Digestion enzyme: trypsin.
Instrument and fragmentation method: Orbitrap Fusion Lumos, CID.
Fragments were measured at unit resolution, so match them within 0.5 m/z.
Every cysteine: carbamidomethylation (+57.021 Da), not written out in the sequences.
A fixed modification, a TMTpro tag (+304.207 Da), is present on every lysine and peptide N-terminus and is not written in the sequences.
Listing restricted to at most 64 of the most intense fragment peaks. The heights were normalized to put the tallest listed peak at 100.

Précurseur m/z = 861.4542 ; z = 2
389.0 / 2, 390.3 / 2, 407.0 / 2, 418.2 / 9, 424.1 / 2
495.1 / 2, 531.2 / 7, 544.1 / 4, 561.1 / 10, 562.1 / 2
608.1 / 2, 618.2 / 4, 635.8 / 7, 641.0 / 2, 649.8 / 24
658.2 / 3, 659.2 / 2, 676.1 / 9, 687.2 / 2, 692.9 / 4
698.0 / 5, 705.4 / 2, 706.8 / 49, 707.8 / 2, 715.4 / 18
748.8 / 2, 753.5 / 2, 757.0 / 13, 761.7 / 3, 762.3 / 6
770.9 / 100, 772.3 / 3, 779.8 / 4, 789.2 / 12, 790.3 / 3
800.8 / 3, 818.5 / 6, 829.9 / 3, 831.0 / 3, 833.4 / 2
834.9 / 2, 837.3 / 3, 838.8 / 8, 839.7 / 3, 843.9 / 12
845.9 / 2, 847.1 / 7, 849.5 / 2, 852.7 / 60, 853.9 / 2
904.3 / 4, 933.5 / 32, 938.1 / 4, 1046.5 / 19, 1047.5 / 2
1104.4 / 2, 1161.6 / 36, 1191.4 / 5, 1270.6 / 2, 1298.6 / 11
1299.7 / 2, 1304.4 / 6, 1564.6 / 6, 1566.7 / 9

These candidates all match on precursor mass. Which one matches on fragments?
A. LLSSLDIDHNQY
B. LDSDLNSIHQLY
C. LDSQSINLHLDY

Which one? A, LLSSLDIDHNQY. Matched b and y ions stand at 20 for A, 4 for B and 4 for C.

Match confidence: 0.99
Peak assignments:
a1+: 390.3
b1+: 418.2
y3+: 424.1
b2+: 531.2
y4-NH3+: 544.1
y4+: 561.1
y4+ M+1: 562.1
b3+: 618.2
b9++: 649.8
y5-H2O+: 658.2
y5+: 676.1
b4-H2O+: 687.2
b10++: 706.8
b11++: 770.9
y6-NH3+: 772.3
y6+: 789.2
y6+ M+1: 790.3
b5+: 818.5
precursor-H2O++: 852.7
y7+: 904.3
b6+: 933.5
b7+: 1046.5
b7+ M+1: 1047.5
b8+: 1161.6
y10+: 1191.4
b9+: 1298.6
b9+ M+1: 1299.7
y11+: 1304.4